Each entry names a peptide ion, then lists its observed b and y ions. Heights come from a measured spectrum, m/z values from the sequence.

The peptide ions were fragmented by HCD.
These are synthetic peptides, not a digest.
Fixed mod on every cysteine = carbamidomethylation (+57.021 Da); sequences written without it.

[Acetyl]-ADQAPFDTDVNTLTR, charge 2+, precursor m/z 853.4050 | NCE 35
175.119 18 y1
229.082 44 b2
276.167 9 y2
357.140 38 b3
389.251 6 y3
428.178 12 b4
490.298 4 y4
604.341 12 y5
639.820 9 y11++
703.410 33 y6
818.437 10 y7
919.484 31 y8
1034.511 30 y9
1181.580 17 y10
1278.632 100 y11
1349.670 8 y12

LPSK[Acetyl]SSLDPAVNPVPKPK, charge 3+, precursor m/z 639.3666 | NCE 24
147.113 4 y1
211.144 2 b2
244.166 12 y2
333.221 21 y6++
390.242 30 y7++
435.732 8 b8++
439.777 18 y8++
469.313 32 y4
484.258 58 b9++
519.777 44 b10++
523.821 45 y10++
555.314 3 b5
568.382 3 y5
569.311 36 b11++
626.333 4 b12++
665.434 100 y6
724.909 8 y14++
755.430 4 b7
779.477 68 y7
853.478 13 y16++
870.457 70 b8
878.546 13 y8
1038.547 72 b10
1137.615 17 b11
1251.658 11 b12

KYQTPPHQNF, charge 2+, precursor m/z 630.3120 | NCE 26
166.086 3 y1
280.129 12 y2
292.166 11 b2
370.180 2 y6++
408.188 16 y3
420.224 12 b3
426.722 7 b7++
490.751 51 b8++
521.272 37 b4
545.247 9 y4
547.773 50 b9++
566.265 5 y9++
618.325 5 b5
642.299 10 y5
715.377 4 b6
739.352 100 y6
840.400 27 y7
852.436 41 b7
968.458 10 y8
980.495 15 b8
1131.522 35 y9

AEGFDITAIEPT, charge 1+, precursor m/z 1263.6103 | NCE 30
120.066 10 y1
201.087 31 b2
217.118 49 y2
258.108 17 b3
520.204 86 b5
633.288 55 b6
734.336 49 b7
805.373 100 b8
918.457 28 b9

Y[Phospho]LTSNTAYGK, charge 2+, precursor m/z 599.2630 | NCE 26
147.113 3 y1
204.134 21 y2
357.121 23 b2
367.198 18 y3
421.206 4 y8++
438.235 7 y4
458.169 21 b3
477.748 4 y9++
539.282 9 y5
653.325 13 y6
659.244 1 b5
740.357 43 y7
831.328 2 b7
841.405 100 y8
954.489 4 y9
994.392 2 b8

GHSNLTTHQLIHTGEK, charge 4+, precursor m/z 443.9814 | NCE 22
147.113 17 y1
167.092 12 y3++
195.088 67 b2
286.145 12 y5++
305.651 4 b6++
333.177 12 y3
354.861 23 y9+++
388.544 13 y10+++
396.163 12 b4
422.226 6 y11+++
424.704 12 b8++
434.225 46 y4
447.234 29 b12+++
463.259 12 y8++
480.916 6 b13+++
488.733 8 b9++
509.247 25 b5
526.946 100 y14+++
531.788 58 y9++
542.938 58 b15+++
545.275 33 b10++
571.283 17 y5
582.312 62 y10++
601.817 19 b11++
632.836 40 y11++
684.367 4 y6
689.378 17 y12++

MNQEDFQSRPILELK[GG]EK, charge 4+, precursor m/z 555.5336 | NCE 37
147.113 31 y1
246.091 37 b2
276.155 29 y2
374.149 25 b3
503.192 18 b4
518.293 100 y3
568.743 18 b9++
618.219 25 b5
631.377 66 y4
663.891 51 y10++
727.920 36 y11++
760.420 51 y5
801.454 20 y12++
858.968 17 y13++
873.504 12 y6
1083.641 8 y8

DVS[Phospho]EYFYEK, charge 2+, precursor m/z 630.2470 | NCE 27
147.113 53 y1
215.103 42 b2
276.155 21 y2
439.219 32 y3
586.287 39 y4
749.350 64 y5
878.393 28 y6
1045.391 100 y7

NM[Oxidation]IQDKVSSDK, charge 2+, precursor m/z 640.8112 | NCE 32
147.113 25 y1
262.086 100 b2
262.140 14 y2
349.172 16 y3
375.170 17 b3
436.204 39 y4
453.730 3 y8++
503.228 4 b4
510.272 17 y9++
535.272 19 y5
567.758 2 b10++
583.790 23 y10++
618.255 4 b5
663.367 23 y6
746.350 3 b6
778.394 32 y7
845.419 7 b7
906.453 47 y8
932.451 2 b8
1019.537 61 y9
1134.510 4 b10
1166.572 1 y10

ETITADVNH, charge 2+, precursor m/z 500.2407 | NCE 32
156.077 70 y1
231.098 33 b2
270.120 77 y2
328.654 4 y6++
369.188 26 y3
484.215 57 y4
555.252 75 y5
656.300 100 y6
769.384 23 y7

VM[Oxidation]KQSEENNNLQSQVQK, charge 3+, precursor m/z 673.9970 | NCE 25
147.113 18 y1
247.111 11 b2
275.171 18 y2
359.198 3 y6++
374.240 12 y3
415.740 5 y7++
481.716 4 b8++
502.298 9 y4
538.737 11 b9++
589.330 66 y5
595.759 31 b10++
652.301 31 b11++
716.330 11 b12++
717.389 100 y6
759.846 5 b13++
823.876 4 b14++
830.473 37 y7
873.410 7 b15++
887.440 30 y15++
944.516 13 y8
960.958 6 y16++
962.425 8 b8
1058.559 11 y9
1076.468 7 b9
1190.511 5 b10
1303.595 3 b11

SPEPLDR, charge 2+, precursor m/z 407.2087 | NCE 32
175.119 21 y1
185.092 21 b2
250.645 9 y4++
290.146 8 y2
314.135 4 b3
363.693 7 y6++
403.230 6 y3
500.283 100 y4
629.325 24 y5
726.378 5 y6